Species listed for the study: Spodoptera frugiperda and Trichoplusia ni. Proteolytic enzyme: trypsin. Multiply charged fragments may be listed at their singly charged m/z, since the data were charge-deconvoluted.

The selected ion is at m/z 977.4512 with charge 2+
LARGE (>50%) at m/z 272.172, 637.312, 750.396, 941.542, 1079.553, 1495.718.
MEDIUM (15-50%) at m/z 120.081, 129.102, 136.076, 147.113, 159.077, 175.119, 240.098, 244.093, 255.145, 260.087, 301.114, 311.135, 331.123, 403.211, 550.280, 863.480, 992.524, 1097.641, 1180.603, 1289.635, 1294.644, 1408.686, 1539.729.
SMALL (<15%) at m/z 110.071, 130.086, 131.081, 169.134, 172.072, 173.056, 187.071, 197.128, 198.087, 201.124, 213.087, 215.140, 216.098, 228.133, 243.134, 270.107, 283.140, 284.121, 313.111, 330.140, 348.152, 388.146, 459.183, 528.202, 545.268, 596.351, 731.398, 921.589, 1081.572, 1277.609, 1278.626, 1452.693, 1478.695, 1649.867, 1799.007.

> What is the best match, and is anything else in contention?
ASGDQSNNTSELLSFMPR
Reliability: near certain

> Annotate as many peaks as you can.
175.12 [y1+]; 272.17 [y2+]; 403.21 [y3+]; 550.28 [y4+]; 637.31 [y5+]; 750.40 [y6+]; 863.48 [y7+]; 992.52 [y8+]; 1079.55 [y9+]; 1180.60 [y10+]; 1294.64 [y11+]; 1408.69 [y12+]; 1495.72 [y13+]; 159.08 [b2+]; 216.10 [b3+]; 331.12 [b4+]; 459.18 [b5+]; 255.15 [y2-NH3+]; 1277.61 [y11-NH3+]; 1478.70 [y13-NH3+]; 198.09 [b3-H2O+]; 313.11 [b4-H2O+]; 528.20 [b6-H2O+]; 131.08 [a2+]; 173.06 [internal GD]; 201.12 [internal LS]; 215.14 [internal EL-CO]; 243.13 [internal EL]; 244.09 [internal DQ]; 260.09 [internal SGD]; 301.11 [internal GDQ]; 330.14 [internal QSN]; 388.15 [internal SGDQ]; 120.08 [imm(F)]

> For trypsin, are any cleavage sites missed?
Zero.

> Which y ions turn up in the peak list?
y1, y2, y3, y4, y5, y6, y7, y8, y9, y10, y11, y12 and y13.